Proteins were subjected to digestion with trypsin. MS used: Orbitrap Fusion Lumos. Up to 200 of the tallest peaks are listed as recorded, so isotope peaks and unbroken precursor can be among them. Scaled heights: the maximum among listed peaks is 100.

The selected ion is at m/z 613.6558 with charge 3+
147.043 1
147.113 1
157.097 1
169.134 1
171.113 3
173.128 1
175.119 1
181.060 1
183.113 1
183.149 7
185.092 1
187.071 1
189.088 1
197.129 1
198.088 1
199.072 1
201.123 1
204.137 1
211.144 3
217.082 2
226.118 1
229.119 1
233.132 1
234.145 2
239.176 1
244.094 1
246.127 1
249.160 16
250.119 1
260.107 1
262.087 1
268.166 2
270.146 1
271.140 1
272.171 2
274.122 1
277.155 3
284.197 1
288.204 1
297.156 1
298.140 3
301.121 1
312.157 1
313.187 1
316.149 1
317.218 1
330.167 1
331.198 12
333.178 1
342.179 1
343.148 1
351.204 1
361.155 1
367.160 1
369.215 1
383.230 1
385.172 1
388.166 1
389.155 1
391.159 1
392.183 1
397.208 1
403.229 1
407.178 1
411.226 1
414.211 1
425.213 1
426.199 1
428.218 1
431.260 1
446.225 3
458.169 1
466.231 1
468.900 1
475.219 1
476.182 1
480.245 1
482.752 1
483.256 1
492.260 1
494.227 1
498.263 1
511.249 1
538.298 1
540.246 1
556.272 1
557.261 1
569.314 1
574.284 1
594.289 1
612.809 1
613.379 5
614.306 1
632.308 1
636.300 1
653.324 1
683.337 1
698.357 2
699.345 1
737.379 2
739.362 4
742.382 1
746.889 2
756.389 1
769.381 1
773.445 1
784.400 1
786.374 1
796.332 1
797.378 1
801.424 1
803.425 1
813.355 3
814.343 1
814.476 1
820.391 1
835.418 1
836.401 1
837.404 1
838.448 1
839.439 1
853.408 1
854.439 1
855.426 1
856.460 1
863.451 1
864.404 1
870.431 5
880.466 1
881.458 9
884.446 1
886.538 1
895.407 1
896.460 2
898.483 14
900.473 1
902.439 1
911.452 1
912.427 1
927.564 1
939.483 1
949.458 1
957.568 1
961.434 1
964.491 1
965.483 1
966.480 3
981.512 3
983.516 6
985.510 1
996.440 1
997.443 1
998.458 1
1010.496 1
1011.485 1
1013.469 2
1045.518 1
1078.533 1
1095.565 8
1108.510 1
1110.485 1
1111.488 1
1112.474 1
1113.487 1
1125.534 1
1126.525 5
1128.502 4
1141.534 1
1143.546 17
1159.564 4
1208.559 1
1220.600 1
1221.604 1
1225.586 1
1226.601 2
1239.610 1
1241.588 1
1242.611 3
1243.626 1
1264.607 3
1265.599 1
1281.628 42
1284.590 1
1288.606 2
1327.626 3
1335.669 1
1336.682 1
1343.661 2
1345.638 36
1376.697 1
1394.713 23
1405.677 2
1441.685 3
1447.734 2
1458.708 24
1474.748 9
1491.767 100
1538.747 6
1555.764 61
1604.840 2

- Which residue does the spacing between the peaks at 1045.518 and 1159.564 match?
  The residue matching the gap of 114.046 is asparagine (N), residue mass 114.043.

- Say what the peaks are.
  m/z 175.12: y1 +R
m/z 272.17: y2 +P
m/z 801.42: y8
m/z 898.48: y9 +P
m/z 1045.52: y10 +M[Oxidation]
m/z 1159.56: y11 +N
m/z 1288.61: y12 +E
m/z 1345.64: y13 +G
m/z 1458.71: y14 +L
m/z 1555.76: y15 +P
m/z 171.11: b2 +GL
m/z 284.20: b3 +I
m/z 784.40: b16^2+
m/z 569.31: y5-17
m/z 880.47: y9-18
m/z 881.46: y9-17
m/z 1095.57: y11-64
m/z 636.30: y12-17^2+
m/z 1281.63: y13-64
m/z 1327.63: y13-18
m/z 1394.71: y14-64
m/z 1441.69: y14-17
m/z 1491.77: y15-64
m/z 1538.75: y15-17
m/z 769.38: y15-18^2+
m/z 1604.84: y16-64
m/z 1078.53: b11-17
m/z 268.17: int(PLG)
m/z 397.21: int(PLGE)
m/z 511.25: int(PLGEN)

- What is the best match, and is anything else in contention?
  GLIPLGENM[Oxidation]PGGTASRPR, high
Likely interfering peptide: AAQALAVNISAAK [z=2] - y1 147.11, b3 271.14, b4 342.18, y9 886.54, y10 957.57